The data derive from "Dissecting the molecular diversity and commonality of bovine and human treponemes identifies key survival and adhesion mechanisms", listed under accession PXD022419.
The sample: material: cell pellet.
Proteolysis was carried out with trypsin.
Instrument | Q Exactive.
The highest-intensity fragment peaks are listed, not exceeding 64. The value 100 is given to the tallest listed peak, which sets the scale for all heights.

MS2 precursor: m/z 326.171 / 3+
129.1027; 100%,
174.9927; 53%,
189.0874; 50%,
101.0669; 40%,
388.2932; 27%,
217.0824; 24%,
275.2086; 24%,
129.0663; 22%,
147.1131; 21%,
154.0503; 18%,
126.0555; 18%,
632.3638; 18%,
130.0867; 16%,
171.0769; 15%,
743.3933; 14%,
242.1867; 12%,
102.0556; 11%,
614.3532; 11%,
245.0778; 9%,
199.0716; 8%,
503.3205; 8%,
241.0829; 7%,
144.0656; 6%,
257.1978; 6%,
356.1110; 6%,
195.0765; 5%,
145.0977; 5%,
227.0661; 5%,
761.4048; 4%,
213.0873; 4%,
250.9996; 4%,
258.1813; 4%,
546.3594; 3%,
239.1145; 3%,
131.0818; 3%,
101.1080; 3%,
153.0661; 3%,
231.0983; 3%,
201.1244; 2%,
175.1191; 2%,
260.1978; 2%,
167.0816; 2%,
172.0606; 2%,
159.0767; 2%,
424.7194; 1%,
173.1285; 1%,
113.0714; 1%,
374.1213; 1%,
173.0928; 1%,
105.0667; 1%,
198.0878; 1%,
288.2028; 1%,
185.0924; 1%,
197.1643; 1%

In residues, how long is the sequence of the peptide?
Residues: 9.

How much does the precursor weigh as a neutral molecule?
The m/z less the proton mass (1.00728), all multiplied by 3, is 975.491 Da.

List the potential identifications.
GASEEDLKK (0.99)

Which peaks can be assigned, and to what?
147.11 y1, 275.21 y2, 388.29 y3, 503.32 y4, 632.36 y5, 761.40 y6, 424.72 y7++, 129.07 b2, 129.10 y1-H2O, 130.09 y1-NH3, 257.20 y2-H2O, 258.18 y2-NH3, 614.35 y5-H2O, 743.39 y6-H2O, 198.09 b3-H2O, 356.11 int. EED-H2O, 374.12 int. EED, 101.11 imm. K, 102.06 imm. E

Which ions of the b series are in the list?
b2.

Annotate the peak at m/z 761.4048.
The peak at m/z 761.4048 is assigned to y6, which represents the last 6 residues (EEDLKK), charge 1+.